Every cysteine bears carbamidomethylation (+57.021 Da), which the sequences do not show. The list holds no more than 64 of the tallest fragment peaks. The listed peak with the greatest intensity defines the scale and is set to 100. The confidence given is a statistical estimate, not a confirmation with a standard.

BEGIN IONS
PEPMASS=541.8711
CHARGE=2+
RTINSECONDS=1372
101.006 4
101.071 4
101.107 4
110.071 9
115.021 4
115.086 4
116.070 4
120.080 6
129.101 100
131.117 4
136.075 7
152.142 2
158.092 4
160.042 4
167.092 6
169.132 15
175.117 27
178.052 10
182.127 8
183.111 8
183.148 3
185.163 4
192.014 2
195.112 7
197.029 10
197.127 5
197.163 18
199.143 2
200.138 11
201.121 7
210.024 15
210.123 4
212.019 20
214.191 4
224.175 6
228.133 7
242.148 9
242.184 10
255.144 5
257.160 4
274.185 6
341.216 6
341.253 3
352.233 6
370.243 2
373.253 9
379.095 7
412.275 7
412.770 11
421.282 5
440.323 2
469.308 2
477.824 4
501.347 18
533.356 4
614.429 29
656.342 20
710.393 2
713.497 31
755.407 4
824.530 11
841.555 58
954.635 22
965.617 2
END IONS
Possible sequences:
* KIQVIKVVR (prob. 0.99)
Modifications: none | Chemical formula: C50H95N15O11 | Share of listed intensity explained: 49% | Bonds covered: 8 of 8 | Protein match: Large ribosomal subunit protein bL12 (rplL, P41102)
Fragment assignments: 175.117 y1 +R, 274.185 y2 +V, 373.253 y3 +V, 501.347 y4 +K, 614.429 y5 +I, 713.497 y6 +V, 841.555 y7 +Q, 421.282 y7(2+), 954.635 y8 +I, 477.824 y8(2+), 242.184 b2 +KI, 370.243 b3 +Q, 469.308 b4 +V, 158.092 y1-NH3, 257.160 y2-NH3, 824.530 y7-NH3, 412.770 y7-NH3(2+), 224.175 b2-H2O, 352.233 b3-H2O, 101.107 a1, 214.191 a2, 533.356 p-NH3(2+), 199.143 internal-VV, 200.138 internal-QV-CO, 228.133 internal-QV, 242.148 internal-IQ, 341.216 internal-IQV, 341.253 internal-VIK, 440.323 internal-VIKV, 101.071 imm Q

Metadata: Species: Streptomyces coelicolor A3(2). Conditions of this sample: strain: A3(2); material: 70S ribosome fraction; genotype: wild type; treatment: untreated. Enzymatic digestion was performed using trypsin. MS instrument: Q Exactive | fragmentation: HCD.